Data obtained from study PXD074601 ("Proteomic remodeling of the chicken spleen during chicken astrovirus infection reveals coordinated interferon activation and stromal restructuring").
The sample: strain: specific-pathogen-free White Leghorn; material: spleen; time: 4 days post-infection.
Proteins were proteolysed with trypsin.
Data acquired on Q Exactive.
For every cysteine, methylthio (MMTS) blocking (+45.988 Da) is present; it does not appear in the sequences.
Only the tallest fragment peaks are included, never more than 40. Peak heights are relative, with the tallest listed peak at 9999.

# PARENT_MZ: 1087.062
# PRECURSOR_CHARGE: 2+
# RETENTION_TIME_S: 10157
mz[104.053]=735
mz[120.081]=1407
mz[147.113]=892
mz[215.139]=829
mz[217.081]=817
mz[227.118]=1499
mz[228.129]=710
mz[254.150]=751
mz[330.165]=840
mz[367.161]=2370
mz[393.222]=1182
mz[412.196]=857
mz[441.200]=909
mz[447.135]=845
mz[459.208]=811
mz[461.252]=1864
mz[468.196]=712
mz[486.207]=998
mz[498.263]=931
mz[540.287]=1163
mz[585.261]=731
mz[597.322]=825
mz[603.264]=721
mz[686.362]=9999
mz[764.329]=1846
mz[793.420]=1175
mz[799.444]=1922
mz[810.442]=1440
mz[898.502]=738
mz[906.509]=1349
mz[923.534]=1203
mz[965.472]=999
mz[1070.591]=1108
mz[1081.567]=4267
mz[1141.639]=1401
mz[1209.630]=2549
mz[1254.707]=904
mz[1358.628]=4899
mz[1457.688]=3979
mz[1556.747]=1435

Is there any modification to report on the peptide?
Nope.

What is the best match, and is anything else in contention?
EITDLSEMLATAVIPQWQK
Match probability: 0.99

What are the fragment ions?
104.053 (M immonium), 147.113 (y1), 215.139 (a2), 330.165 (ITD internal), 412.196 (PQW internal), 441.200 (b4-H2O), 459.208 (b4), 461.252 (y3), 686.362 (y5), 799.444 (y6), 898.502 (y7), 1070.591 (y9), 1141.639 (y10), 1254.707 (y11)

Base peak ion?
Peak m/z 686.362 -> y5: the last 5 residues (PQWQK), charge 1+.

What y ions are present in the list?
y1, y3, y5, y6, y7, y9, y10 and y11.